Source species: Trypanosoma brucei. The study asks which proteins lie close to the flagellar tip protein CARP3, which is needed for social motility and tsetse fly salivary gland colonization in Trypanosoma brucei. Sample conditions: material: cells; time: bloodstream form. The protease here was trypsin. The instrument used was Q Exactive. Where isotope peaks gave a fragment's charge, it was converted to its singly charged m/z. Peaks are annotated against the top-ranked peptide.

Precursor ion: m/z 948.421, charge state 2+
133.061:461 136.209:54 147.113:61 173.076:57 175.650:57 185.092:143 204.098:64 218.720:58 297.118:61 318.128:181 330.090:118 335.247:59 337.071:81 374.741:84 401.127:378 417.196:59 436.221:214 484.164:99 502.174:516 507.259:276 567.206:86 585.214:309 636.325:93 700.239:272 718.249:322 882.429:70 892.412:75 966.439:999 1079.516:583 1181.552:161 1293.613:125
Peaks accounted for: y1+ at 147.113 | y4+ at 436.221 | y5+ at 507.259 | y9+ at 966.439 | y10+ at 1079.516 | y12+ at 1293.613 | b2+ at 330.090 | b3+ at 401.127 | b4+ at 502.174 | b6+ at 718.249 | b4-H2O+ at 484.164 | b5-H2O+ at 585.214 | b6-H2O+ at 700.239 | int(TTD) at 318.128 | int(TTDV) at 417.196
Match: C[+39.9949]WATTDVIGC[+57.0215]EIASAMK
Probability: 75%
Close rivals: none
Precursor neutral mass: 1894.827 Da